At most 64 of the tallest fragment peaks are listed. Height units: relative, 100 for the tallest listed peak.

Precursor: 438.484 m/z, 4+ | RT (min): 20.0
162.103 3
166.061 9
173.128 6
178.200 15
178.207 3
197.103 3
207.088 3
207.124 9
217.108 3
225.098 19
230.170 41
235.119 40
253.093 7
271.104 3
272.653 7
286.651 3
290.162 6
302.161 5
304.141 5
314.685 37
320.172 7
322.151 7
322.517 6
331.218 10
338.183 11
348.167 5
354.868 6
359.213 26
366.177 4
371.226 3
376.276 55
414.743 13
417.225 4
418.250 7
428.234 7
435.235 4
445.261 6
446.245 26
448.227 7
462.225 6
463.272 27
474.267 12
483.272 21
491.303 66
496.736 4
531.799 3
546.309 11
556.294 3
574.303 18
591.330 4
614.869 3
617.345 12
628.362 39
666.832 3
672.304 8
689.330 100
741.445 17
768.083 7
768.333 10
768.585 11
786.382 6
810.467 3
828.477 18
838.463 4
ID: (+229.16)-ESQDPHSIHDK(+229.16)
Match probability: 99%
Mods: a TMT 6/10/11-plex tag on the N-terminus and a TMT 6/10/11-plex tag on K11; Chemical formula: C69[13C]8H121N19[15N]2O25; Monoisotopic mass: 1749.9052 Da; Intensity explained: 79%; Backbone bonds with an ion: 10 of 10; Protein match: 182 kDa tankyrase-1-binding protein (Tnks1bp1, P58871)
Assignments:
internal HS-CO 197.103
internal HS-H2O 207.088
internal PH-CO 207.124
internal HS 225.098
whole tag 230.170
internal PH 235.119
internal HD 253.093
internal PHS-H2O 304.141
y3^2 314.685
internal HSI-H2O 320.172
internal PHS 322.151
y6^3 322.517
a1 331.218
internal HSI 338.183
y7^3 354.868
b1 359.213
internal IHD 366.177
y4^2 371.226
y1 376.276
y5^2 414.743
a2 418.250
b2-H2O 428.234
internal PHSI 435.235
b2 446.245
b6^2 462.225
y6^2 483.272
y2 491.303
b7-H2O^2 496.736
y7^2 531.799
a3 546.309
b3-H2O 556.294
b3 574.303
y3 628.362
b4-NH3 672.304
b4 689.330
y4 741.445
b5 786.382
y5-H2O 810.467
y5 828.477

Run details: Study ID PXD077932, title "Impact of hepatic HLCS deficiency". The sample is from Mus musculus. Digested with trypsin. Which instrument and fragmentation? Orbitrap Fusion Lumos and HCD.